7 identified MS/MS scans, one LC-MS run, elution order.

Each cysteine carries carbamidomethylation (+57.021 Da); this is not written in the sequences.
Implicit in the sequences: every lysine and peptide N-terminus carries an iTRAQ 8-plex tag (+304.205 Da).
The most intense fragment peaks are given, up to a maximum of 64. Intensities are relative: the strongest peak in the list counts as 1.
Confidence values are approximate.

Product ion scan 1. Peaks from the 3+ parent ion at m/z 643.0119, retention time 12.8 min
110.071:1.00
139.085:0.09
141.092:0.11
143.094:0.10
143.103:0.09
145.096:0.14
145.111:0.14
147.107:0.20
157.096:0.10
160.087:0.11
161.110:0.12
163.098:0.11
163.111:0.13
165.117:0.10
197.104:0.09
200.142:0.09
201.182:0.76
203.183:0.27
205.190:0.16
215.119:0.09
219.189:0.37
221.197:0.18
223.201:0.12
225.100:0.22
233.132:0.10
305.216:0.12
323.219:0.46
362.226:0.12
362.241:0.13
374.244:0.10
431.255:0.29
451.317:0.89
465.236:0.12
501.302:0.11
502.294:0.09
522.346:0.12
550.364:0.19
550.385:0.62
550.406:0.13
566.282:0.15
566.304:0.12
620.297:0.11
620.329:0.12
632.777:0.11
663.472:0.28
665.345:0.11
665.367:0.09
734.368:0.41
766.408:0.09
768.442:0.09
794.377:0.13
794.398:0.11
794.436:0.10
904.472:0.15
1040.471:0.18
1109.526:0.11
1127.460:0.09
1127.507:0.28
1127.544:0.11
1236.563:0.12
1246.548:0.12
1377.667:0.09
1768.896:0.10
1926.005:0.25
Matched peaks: y1 +K = 451.317 | y2 +V = 550.385 | y3 +L = 663.472 | b1 +C = 465.236 | b2 +T = 566.282 | b3 +V = 665.367 | b4 +E = 794.398 | b6 +MD = 1040.471 | b7 +S = 1127.507 | b8++ +H = 632.777 | b9 +L = 1377.667 | b8-H2O = 1246.548 | a4 = 766.408 | immonium H = 110.071
First choice: CTVEMDSHLVK
Confidence: 99%
Runners-up: none found

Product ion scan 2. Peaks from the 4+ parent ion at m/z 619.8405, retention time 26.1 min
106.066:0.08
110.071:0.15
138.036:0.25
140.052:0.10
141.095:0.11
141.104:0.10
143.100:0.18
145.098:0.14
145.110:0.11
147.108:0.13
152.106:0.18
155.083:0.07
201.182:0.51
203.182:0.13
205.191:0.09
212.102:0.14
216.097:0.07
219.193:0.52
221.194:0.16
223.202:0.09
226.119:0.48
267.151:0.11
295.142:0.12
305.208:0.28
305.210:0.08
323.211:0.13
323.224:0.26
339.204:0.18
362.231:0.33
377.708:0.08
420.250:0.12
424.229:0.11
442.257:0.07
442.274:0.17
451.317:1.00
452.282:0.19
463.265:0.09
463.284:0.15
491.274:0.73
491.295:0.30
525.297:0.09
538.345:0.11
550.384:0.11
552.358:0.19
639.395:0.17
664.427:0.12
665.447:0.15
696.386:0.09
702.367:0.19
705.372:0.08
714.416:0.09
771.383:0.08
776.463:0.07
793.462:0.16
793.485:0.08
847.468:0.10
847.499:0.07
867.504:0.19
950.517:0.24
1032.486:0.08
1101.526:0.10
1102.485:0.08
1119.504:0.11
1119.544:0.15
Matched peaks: y1 +K = 451.317 | y2 +V = 550.384 | y3 +N = 664.427 | y4 +E = 793.462 | b1 +G = 362.231 | b2 +E = 491.274 | b4 +PN = 702.367 | b7 +SNE = 1032.486 | b8 +S = 1119.504 | y10-NH3++ = 714.416 | b5-H2O = 771.383 | b8-NH3 = 1102.485 | a2 = 463.284 | int(PQLL) = 452.282 | intact tag = 305.210
First choice: GEPNSNESPQLLLENVK
Confidence: 99%
Runners-up: none found

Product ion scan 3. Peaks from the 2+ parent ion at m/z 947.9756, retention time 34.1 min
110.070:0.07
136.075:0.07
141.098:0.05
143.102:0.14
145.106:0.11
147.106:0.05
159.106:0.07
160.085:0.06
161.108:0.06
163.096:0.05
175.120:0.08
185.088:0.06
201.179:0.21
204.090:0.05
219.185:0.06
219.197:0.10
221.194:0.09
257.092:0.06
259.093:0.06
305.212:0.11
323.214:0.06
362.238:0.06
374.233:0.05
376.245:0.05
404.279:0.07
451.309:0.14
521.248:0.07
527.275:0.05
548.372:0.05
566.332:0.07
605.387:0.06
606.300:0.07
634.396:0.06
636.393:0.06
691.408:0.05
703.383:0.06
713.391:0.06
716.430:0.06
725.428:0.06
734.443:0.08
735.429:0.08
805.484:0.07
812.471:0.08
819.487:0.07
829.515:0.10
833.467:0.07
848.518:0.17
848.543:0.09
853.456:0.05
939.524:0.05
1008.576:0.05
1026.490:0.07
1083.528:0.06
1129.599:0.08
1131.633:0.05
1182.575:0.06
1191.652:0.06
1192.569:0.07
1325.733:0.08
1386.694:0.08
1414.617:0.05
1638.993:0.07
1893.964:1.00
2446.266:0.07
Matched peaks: y1 +R = 175.120 | y4 +QSM = 521.248 | y10 = 1182.575 | b1 +G = 362.238 | b3 +FG = 566.332 | b4 +F = 713.391 | b5 +V = 812.471 | b8 +TFA = 1131.633
First choice: GFGFVTFANEQSMR
Confidence: 90%
Runners-up: none found

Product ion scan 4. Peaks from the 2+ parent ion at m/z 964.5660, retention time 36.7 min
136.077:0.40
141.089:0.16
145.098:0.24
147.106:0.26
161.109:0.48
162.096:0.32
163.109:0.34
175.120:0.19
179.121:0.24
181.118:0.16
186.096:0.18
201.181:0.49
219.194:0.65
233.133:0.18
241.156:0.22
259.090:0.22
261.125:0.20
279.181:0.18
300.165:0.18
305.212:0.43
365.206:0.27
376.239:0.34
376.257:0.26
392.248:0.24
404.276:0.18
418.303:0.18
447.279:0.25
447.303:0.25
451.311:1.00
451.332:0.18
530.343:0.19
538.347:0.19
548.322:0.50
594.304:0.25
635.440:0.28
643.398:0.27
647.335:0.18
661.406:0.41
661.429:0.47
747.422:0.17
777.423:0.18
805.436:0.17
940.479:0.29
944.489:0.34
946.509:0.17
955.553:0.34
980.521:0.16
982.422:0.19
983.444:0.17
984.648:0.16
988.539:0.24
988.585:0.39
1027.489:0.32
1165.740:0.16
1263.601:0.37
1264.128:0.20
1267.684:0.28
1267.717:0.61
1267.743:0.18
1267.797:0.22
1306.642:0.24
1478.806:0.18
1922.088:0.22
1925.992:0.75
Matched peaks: y1 +K = 451.311 | y6 = 944.489 | y9 +PLL = 1267.717 | b2 +AA = 447.279 | b3 +T = 548.322 | b4 +L = 661.429 | b7 +PLL = 984.648 | b4-H2O = 643.398 | prec-H2O++ = 955.553 | intact tag = 305.212
First choice: AATLPLLSFSGDK
Confidence: 90%
Runners-up: none found

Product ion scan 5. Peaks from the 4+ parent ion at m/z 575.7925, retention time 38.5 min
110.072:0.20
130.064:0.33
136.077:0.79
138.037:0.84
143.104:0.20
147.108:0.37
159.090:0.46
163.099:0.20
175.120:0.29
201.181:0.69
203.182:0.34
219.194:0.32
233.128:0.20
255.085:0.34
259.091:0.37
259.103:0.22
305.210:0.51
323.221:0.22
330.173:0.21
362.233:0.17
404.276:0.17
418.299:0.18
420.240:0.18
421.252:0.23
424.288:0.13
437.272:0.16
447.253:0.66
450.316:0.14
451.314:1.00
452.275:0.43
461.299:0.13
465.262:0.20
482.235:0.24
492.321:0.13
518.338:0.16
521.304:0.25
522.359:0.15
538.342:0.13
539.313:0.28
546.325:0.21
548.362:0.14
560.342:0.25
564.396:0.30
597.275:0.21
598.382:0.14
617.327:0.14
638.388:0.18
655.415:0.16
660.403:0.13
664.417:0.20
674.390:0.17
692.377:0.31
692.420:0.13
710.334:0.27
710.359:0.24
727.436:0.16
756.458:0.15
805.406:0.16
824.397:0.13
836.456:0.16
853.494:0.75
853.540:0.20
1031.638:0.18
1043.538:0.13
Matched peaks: y1 +R = 175.120 | y4 +SGY = 482.235 | y6 +LD = 710.359 | b1 +F = 452.275 | b2 +S = 539.313 | b3 +V = 638.388 | y7-H2O = 805.406 | b2-H2O = 521.304 | a1 = 424.288 | immonium Y = 136.077
First choice: FSVGSGSPYAYGILDSGYR
Confidence: 90%
Runners-up: none found

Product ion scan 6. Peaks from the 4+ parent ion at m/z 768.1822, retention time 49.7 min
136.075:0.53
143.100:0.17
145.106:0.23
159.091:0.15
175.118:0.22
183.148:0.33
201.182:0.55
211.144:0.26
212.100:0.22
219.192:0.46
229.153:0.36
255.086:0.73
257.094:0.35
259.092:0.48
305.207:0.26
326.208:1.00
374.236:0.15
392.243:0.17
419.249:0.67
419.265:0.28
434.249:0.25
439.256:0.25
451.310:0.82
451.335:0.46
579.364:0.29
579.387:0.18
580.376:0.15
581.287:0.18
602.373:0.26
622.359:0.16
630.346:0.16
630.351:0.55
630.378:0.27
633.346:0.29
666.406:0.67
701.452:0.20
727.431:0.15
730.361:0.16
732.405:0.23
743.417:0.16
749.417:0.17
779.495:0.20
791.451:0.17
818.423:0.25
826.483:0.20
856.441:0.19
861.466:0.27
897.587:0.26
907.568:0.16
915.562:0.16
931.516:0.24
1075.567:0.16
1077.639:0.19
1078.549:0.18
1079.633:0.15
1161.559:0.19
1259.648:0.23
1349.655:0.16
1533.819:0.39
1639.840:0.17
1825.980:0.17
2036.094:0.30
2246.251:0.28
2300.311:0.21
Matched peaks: y1 +K = 451.310 | y3 +GA = 579.387 | y4 +S = 666.406 | y5 +I = 779.495 | y7 +GA = 907.568 | y9 +GL = 1077.639 | b1 +E = 434.249 | b3 +AQ = 633.346 | b4 +V = 732.405 | b5 +E = 861.466 | b11 = 1349.655 | b9-H2O = 1161.559
First choice: EAQVESGSSVAVFGLGAVGLGAISGAK
Confidence: 90%
Runners-up: none found

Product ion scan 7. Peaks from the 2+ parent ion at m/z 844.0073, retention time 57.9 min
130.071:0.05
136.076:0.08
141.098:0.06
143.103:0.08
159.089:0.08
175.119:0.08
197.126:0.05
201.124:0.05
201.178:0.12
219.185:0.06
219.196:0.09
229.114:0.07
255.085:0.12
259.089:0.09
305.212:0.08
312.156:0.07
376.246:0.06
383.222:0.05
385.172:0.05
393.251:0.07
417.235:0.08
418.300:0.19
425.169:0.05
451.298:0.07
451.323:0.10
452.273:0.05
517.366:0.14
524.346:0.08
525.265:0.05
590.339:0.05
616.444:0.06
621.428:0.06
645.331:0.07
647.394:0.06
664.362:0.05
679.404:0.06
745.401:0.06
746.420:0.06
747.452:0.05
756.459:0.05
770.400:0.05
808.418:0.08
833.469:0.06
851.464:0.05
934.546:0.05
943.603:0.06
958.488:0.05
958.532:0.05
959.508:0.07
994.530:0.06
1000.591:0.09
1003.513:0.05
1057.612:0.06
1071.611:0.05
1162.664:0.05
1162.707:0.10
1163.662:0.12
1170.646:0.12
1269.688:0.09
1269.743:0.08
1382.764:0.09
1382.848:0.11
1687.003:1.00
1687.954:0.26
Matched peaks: y1 +R = 175.119 | y5 = 645.331 | y8 +VDV = 958.488 | y10 +VI = 1170.646 | b1 +L = 418.300 | b2 +V = 517.366 | b3 +V = 616.444 | b6 +IVD = 943.603 | prec = 1687.003 | intact tag = 305.212
First choice: LVVIVDVIDQNR
Confidence: 90%
Runners-up: none found

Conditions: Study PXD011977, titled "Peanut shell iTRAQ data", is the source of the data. Sample from Arachis hypogaea. Recorded for this sample: run type: fraction series; material: shell; extract: high-pH reversed-phase peptide fraction; itraq channels: mixed treatment conditions. Digestion was done with trypsin. Instrument used: TripleTOF 5600.